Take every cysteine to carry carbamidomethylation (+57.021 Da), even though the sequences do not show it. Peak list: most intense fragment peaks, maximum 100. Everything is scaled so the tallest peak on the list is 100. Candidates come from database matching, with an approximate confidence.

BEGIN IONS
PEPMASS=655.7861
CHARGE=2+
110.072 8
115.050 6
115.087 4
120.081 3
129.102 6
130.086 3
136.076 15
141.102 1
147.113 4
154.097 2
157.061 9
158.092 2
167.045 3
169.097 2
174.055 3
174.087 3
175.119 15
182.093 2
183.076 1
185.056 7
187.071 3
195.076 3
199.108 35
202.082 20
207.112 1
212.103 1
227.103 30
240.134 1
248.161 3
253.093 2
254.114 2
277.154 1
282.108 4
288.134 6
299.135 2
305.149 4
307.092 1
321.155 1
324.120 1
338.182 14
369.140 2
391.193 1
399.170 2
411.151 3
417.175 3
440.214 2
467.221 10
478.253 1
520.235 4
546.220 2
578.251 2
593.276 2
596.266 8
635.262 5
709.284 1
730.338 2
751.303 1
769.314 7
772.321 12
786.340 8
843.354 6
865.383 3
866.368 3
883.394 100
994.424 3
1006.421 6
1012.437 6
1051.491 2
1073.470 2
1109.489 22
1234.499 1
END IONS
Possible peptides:
* SNPEPW[+3.9949]EEYR: strong
PTMs: oxidation to kynurenine on W6
Molecular formula: C57H79N15O21
Monoisotopic mass: 1309.5575 Da
Mass error: +0.1 ppm
Share of listed intensity explained: 72%
Cleavages seen: 8 of 9
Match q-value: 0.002
Identified fragments: {"Y immonium": 136.076, "y1-NH3": 158.092, "a2": 174.087, "y1": 175.119, "b2-NH3": 185.056, "int(PE-CO)": 199.108, "b2": 202.082, "int(NP)": 212.103, "int(PE)": 227.103, "b3-NH3": 282.108, "int(PW[+3.9949])": 288.134, "b3": 299.135, "y2-NH3": 321.155, "y2": 338.182, "b4-NH3": 411.151, "int(EPW[+3.9949])": 417.175, "y3": 467.221, "int(EPW[+3.9949]E)": 546.220, "y4-H2O": 578.251, "y4": 596.266, "int(PW[+3.9949]EEY)": 709.284, "y5-NH3": 769.314, "y5": 786.340, "y6-H2O": 865.383, "y6-NH3": 866.368, "y6": 883.394, "y7-H2O": 994.424, "y7": 1012.437, "y8": 1109.489}

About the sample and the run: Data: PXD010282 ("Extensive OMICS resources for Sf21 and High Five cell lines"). The study covers Spodoptera frugiperda and Trichoplusia ni. Sample details: strain: Sf21; material: cells; extract: tryptic peptides, high pH reversed-phase prefractionated; method: MaxQuant Andromeda peak list, HCD FTMS. Proteolysis: trypsin. These are deconvoluted peaks, so an ion of higher charge, the precursor included, can appear at its 1+ m/z.